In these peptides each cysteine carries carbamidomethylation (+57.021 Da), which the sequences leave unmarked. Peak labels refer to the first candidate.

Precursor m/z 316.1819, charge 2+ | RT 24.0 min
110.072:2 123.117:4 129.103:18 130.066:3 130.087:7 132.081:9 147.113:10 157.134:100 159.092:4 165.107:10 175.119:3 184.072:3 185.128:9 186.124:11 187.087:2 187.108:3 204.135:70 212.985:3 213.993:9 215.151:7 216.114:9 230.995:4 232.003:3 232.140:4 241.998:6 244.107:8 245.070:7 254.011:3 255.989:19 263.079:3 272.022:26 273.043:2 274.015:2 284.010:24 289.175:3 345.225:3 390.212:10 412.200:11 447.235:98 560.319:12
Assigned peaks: y1-H2O = 129.10 | y1-NH3 = 130.09 | y1 = 147.11 | a2 = 157.13 | W immonium = 159.09 | b2 = 185.13 | y2-H2O = 186.12 | y2-NH3 = 187.11 | y2 = 204.14 | internal GW-CO = 216.11 | internal GW = 244.11 | y3 = 390.21 | y4 = 447.24 | y5 = 560.32
Candidates, best first:
1) AIGWGK - secure
Calculated mass: 630.3489 Da
Error: +0.5 ppm
Taxon: Homo sapiens
Residues the ladder does not order: none

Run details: Sample source (organism): Homo sapiens. Proteins were digested with trypsin. Which fragmentation method? HCD.